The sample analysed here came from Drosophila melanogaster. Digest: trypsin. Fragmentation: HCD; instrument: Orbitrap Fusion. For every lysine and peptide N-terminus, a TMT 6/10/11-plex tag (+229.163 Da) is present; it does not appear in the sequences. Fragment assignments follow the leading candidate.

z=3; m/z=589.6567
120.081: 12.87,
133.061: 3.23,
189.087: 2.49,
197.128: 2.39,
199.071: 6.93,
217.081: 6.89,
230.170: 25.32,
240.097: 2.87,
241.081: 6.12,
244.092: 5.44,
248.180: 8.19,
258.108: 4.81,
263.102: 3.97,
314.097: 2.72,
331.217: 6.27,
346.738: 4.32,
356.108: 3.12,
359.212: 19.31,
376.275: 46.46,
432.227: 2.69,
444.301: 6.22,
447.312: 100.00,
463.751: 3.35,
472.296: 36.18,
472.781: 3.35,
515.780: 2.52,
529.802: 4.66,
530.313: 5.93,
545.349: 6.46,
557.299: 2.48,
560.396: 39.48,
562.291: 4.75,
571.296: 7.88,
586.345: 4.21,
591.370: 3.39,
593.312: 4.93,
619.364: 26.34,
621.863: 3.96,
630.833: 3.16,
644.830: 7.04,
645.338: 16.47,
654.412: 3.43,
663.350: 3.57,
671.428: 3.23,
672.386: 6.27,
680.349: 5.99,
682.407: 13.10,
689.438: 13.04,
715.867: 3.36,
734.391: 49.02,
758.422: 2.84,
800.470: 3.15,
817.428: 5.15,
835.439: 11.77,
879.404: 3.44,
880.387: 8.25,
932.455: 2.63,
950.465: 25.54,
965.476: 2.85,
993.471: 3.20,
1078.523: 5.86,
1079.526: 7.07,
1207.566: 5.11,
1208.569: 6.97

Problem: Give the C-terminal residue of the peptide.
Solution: That is lysine (K).

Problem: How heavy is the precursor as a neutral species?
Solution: Take the m/z, subtract 1.00728, multiply what remains by 3, and you get 1765.948 Da.

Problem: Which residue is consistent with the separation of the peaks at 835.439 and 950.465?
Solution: Here the gap is 115.026, a match for aspartate (D) with its residue mass of 115.027.

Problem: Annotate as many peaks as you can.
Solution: y1 +K at 376.275 | y2 +A at 447.312 | y3 +I at 560.396 | y4 +E at 689.438 | b1 +E at 359.212 | b2 +I at 472.296 | b3 +F at 619.364 | b4 +D at 734.391 | b5 +T at 835.439 | b6 +D at 950.465 | b7 +Q at 1078.523 | b8 +E at 1207.566 | y4-H2O at 671.428 | y5-NH3 at 800.470 | b5-H2O at 817.428 | b6-H2O at 932.455 | a1 at 331.217 | a2 at 444.301 | a3 at 591.370 | DT-CO internal at 189.087 | DT-H2O internal at 199.071 | DT internal at 217.081 | QE-H2O internal at 240.097 | DQ internal at 244.092 | QE internal at 258.108 | FD internal at 263.102 | imm F at 120.081 | whole tag at 230.170 | b7 M+1 at 1079.526 | b8 M+1 at 1208.569

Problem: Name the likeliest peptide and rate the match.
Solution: EIFDTDQEIAK
Probability correct: 99%
Lower-ranked matches: none

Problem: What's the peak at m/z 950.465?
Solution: The signal at m/z 950.465 corresponds to b6, namely the first 6 residues (EIFDTD), charge 1+.

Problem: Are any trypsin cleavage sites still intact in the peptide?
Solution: No missed cleavages.